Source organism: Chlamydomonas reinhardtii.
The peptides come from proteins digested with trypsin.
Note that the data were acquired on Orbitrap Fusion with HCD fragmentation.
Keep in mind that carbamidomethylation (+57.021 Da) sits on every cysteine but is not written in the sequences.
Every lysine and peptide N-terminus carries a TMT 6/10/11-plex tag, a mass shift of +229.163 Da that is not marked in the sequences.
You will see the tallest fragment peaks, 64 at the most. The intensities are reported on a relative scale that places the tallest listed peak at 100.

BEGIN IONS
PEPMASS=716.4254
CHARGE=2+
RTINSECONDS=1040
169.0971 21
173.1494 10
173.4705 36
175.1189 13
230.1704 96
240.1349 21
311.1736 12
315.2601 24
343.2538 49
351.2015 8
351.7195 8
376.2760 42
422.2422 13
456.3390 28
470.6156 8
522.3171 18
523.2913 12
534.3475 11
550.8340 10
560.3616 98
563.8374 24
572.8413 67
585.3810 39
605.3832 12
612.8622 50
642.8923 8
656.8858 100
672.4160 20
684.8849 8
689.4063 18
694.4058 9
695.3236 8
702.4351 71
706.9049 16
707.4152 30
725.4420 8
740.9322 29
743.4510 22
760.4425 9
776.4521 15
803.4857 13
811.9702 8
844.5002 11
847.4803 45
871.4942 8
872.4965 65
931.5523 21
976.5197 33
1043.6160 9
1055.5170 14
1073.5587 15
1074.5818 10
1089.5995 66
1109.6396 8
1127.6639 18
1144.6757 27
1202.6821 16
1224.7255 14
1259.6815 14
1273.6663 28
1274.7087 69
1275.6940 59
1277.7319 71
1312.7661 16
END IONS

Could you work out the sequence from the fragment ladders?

From precursor m/z 716.4254 and charge 2+, the neutral mass comes to 1430.836 Da.

Stepping through the y ions from the C-terminus, beginning from water plus a proton (19.018):
y1 376.2760: +357.2582 = K(+229.16)
y3 560.3616: +184.0856 = a gap consistent with P + S
y4 689.4063: +129.0447 = E
y5 760.4425: +71.0362 = A
y6 847.4803: +87.0378 = S
y7 976.5197: +129.0394 = E
y8 1089.5995: +113.0798 = L/I
From the final y ion to the whole peptide (MH+): 342.24 = L/I with the terminal +229.16

b ladder (N-terminus first), start = proton (1.007):
b1 343.2538: +342.2465 = L/I with the terminal +229.16
b2 456.3390: +113.0852 = L/I
b3 585.3810: +129.0420 = E
b4 672.4160: +87.0350 = S
b5 743.4510: +71.0350 = A
b6 872.4965: +129.0455 = E
Mass difference, last b ion to MH+ minus H2O: 541.34 = a stretch that the mass alone does not identify

From these steps alone: LLESAE[184.0856]K. L = Leu or Ile.

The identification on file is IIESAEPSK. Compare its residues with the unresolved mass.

PS accounts for the 184.0856 gap (calc. 184.085).
Whole peptide: calculated 1430.839 Da, measured 1430.836.

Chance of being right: 0.99
Labelled peaks:
376.28	y1 +K
560.36	y3 +PS
689.41	y4 +E
760.44	y5 +A
847.48	y6 +S
976.52	y7 +E
1089.60	y8 +I
343.25	b1 +I
456.34	b2 +I
585.38	b3 +E
672.42	b4 +S
743.45	b5 +A
872.50	b6 +E
725.44	b5-H2O
315.26	a1
844.50	a6
707.42	parent-H2O++
230.17	whole tag